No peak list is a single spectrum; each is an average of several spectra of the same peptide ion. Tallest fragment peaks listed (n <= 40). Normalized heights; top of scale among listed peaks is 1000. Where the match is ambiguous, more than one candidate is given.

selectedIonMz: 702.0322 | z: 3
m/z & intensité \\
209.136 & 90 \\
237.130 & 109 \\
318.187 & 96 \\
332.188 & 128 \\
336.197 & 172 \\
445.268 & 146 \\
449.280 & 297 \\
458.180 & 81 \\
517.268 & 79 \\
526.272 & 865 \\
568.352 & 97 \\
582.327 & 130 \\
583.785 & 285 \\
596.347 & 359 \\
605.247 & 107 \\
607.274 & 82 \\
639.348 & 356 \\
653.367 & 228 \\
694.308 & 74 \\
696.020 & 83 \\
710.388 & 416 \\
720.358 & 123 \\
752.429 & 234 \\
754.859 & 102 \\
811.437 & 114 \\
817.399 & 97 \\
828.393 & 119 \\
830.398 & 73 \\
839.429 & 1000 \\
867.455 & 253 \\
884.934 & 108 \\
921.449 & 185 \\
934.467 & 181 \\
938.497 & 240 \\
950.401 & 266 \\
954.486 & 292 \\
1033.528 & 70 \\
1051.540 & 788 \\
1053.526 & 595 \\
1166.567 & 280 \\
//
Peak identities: y4+ at 332.188 | y5+ +L at 445.268 | y6+ +H at 582.327 | y7+ +G at 639.348 | y8+ +L at 752.429 | y9+ +D at 867.455 | y10+ +S at 954.486 | y11+ +P at 1051.540 | y11++ at 526.272 | y12+ +D at 1166.567 | y12++ at 583.785 | y16++ at 754.859 | y17++ +F at 828.393 | y18++ +L at 884.934 | y19++ +V at 934.467 | b2+ +HV at 237.130 | b3+ +V at 336.197 | b4+ +L at 449.280 | b5+ +F at 596.347 | b6+ +G at 653.367 | b7+ +G at 710.388 | b8+ +E at 839.429 | b9+ +V at 938.497 | b10+ +D at 1053.526 | b16++ at 830.398 | y11-H2O+ at 1033.528 | y11-H2O++ at 517.268 | b3-H2O+ at 318.187 | a2+ at 209.136 | a5+ at 568.352 | a8+ at 811.437 | p-H2O+++ at 696.020 | int. PSDLGH at 607.274
Ranked matches:
  HVVLFGGEVDPSDLGHLGAGK (confidence 99%)
PTMs: none
Calculated mass: 2103.0749 Da
Explained intensity: 90%
Cleavages seen: 16 of 20
Residues whose order the peaks leave open: H1-V2, G18-K21

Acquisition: The sample is from Zea mays. Fragmentation mode: CID.